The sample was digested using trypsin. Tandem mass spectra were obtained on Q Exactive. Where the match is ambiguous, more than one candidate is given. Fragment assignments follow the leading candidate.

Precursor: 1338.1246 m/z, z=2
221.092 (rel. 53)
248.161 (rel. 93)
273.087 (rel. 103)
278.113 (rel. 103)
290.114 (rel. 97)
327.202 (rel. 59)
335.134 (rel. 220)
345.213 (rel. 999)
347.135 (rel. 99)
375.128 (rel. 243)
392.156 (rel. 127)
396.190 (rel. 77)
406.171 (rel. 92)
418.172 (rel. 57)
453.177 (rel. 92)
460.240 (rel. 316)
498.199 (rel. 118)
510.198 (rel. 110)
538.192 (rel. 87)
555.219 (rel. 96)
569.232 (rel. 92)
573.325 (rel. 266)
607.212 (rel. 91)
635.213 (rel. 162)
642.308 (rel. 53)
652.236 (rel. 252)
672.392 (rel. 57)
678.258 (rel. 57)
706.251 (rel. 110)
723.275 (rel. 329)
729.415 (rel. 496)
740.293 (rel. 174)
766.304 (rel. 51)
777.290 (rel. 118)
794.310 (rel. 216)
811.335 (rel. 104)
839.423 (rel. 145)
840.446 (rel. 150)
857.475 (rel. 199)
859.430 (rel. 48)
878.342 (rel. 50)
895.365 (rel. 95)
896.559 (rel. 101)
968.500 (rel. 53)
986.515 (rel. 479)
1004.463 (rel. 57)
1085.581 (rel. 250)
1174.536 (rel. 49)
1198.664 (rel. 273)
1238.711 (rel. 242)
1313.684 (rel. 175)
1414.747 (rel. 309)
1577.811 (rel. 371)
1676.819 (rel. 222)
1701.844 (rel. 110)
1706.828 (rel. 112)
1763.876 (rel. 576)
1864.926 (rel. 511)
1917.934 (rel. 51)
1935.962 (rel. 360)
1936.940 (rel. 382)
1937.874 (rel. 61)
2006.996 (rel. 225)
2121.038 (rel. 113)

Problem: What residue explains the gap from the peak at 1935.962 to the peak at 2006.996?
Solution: The observed gap, 71.034, agrees with the residue mass of alanine (A), 71.037.

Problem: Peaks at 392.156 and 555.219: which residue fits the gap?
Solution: Spacing 163.063 -> tyrosine (Y), residue mass 163.063.

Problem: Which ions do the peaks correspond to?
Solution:
221.092 → int. YG
248.161 → y2
278.113 → int. NY
327.202 → y3-H2O
335.134 → b3
345.213 → y3
375.128 → b4-NH3
392.156 → b4
406.171 → int. GYNA
460.240 → y4
498.199 → int. NYGY
538.192 → b5-NH3
555.219 → b5
573.325 → y5
652.236 → b6-NH3
672.392 → y6
723.275 → b7-NH3
729.415 → y7
740.293 → b7
794.310 → b8-NH3
811.335 → b8
840.446 → y8-NH3
857.475 → y8
895.365 → b9-NH3
986.515 → y9
1085.581 → y10
1198.664 → y11
1313.684 → y12
1414.747 → y13
1577.811 → y14
1706.828 → y15
1763.876 → y16
1864.926 → y17
1917.934 → y18-H2O
1935.962 → y18
2006.996 → y19
2121.038 → y20

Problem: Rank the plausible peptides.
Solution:
  GNYGYNAATGEYTDLVEQGVLDPTK | secure, 98%